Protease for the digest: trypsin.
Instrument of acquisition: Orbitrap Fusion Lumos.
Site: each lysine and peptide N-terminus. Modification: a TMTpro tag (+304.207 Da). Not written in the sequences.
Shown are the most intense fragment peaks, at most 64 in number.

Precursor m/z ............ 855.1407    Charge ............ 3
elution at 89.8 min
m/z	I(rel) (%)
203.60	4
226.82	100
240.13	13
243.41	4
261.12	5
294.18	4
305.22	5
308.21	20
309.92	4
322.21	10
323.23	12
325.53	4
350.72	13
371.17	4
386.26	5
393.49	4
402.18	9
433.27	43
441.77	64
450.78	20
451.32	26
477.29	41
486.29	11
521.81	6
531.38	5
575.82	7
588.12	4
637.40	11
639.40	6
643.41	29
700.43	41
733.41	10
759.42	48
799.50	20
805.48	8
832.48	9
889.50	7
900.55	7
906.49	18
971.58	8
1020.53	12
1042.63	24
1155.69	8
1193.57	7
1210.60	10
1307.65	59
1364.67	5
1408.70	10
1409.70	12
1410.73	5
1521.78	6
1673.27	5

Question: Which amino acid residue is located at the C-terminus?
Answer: Arginine, written R.

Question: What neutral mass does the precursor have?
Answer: 2562.400 Da, calculated as (m/z − 1.00728) × 3.

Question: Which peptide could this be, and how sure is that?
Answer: QPIGVTAAITPW(kyn)NFPAAMITR [strong, 90%]

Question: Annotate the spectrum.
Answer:
int PAA: 240.13
tag ion: 305.22
int PW(kyn)N: 402.18
b1+: 433.27
b3+: 643.41
b4+: 700.43
y7+: 759.42
b5+: 799.50
b6+: 900.55
y8+: 906.49
b7+: 971.58
y9+: 1020.53
b8+: 1042.63
y10-NH3+: 1193.57
y10+: 1210.60
y11+: 1307.65
y12+: 1408.70
y12+ iso1: 1409.70
y13+: 1521.78

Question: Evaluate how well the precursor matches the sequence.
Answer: Computed m/z 855.1390, giving +1.9 ppm error.